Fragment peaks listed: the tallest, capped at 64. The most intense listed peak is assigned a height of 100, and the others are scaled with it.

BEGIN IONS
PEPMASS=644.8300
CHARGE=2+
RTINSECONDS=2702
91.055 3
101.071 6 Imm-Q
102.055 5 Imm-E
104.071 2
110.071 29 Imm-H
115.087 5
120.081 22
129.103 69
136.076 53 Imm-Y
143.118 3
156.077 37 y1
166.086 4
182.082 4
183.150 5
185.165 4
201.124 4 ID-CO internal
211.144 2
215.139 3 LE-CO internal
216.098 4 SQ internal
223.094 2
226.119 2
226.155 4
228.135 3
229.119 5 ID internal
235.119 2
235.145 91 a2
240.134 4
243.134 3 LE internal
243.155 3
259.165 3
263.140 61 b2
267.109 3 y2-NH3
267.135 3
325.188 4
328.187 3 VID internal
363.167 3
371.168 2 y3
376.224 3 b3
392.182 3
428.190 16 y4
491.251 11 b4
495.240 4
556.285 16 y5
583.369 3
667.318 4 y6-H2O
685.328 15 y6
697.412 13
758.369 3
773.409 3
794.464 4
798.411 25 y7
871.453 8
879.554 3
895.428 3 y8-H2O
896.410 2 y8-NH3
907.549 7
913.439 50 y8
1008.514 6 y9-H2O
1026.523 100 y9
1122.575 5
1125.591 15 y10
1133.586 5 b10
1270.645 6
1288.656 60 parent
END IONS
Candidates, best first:
#1 YVIDLEKGSQH	almost certain
Formula: C57H89N15O19
Monoisotopic mass: 1287.6459 Da
Precursor error: -0.4 ppm
Share of listed intensity explained: 75%
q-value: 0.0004
Order taken from the database: S9-Q10

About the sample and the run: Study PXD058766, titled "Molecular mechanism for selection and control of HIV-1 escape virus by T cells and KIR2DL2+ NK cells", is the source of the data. The study covers Homo sapiens and Human immunodeficiency virus 1. Sample details: strain: CD4.221-C*12:02; material: B lymphoblastoid cells; treatment: HIV-1 NL4-3 PolV472A infection; genotype: virus Pol V472A mutant; time: 3 days post infection; extract: HLA class I peptides (W6/32 immunoprecipitation); fraction: even fraction pool. Enzyme field: none; sample not digested. Instrument of acquisition: Q Exactive HF.